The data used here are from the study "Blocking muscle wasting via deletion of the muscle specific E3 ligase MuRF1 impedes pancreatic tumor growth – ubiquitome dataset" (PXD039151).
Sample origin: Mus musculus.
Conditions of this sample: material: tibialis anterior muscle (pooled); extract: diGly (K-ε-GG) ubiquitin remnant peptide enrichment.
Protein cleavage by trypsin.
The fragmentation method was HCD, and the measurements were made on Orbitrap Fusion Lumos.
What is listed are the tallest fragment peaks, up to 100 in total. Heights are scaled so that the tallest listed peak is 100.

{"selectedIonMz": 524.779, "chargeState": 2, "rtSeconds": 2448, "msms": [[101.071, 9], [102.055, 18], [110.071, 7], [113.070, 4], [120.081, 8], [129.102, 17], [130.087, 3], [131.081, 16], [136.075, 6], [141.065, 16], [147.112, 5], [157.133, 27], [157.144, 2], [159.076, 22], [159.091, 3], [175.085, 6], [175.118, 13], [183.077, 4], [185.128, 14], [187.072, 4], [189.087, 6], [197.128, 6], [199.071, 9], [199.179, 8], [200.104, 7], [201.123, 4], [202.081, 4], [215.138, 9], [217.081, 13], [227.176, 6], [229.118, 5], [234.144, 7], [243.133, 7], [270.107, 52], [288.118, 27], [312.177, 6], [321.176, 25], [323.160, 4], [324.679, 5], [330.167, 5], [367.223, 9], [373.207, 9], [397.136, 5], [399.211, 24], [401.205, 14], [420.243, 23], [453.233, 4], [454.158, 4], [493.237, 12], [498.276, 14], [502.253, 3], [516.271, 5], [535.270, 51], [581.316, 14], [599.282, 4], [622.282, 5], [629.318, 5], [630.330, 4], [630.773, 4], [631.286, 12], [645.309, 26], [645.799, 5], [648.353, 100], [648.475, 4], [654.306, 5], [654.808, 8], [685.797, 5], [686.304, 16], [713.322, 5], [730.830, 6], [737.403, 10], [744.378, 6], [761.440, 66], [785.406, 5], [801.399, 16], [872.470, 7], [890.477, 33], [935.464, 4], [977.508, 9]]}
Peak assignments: y1 147.112; y2 234.144; y3 321.176; y4 420.243; y5 535.270; y6 648.353; y6++ 324.679; y7 761.440; y8 890.477; y9 977.508; b2 159.076; b3 288.118; b4 401.205; b6 629.318; y1-H2O 129.102; y1-NH3 130.087; y8-H2O 872.470; b2-H2O 141.065; b3-H2O 270.107; a2 131.081; a4 373.207; internal SE-CO 189.087; internal SE-H2O 199.071; internal II-CO 199.179; internal ID-CO 201.123; internal EI-CO 215.138; internal SE 217.081; internal II 227.176; internal ID 229.118; internal EI 243.133; internal SEI 330.167; imm(E) 102.055
Call: ASEIIDVSSK (very strong, 99%)
Mods: none; Elemental formula: C44H77N11O18; Calculated mass: 1047.5448 Da; Backbone bonds with an ion: 9 of 9; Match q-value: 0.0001; Source protein: Titin (Ttn, A2ASS6); Position in protein: 9912-9921; Precursor neutral mass: 1047.543 Da; Residues whose order the peaks leave open: none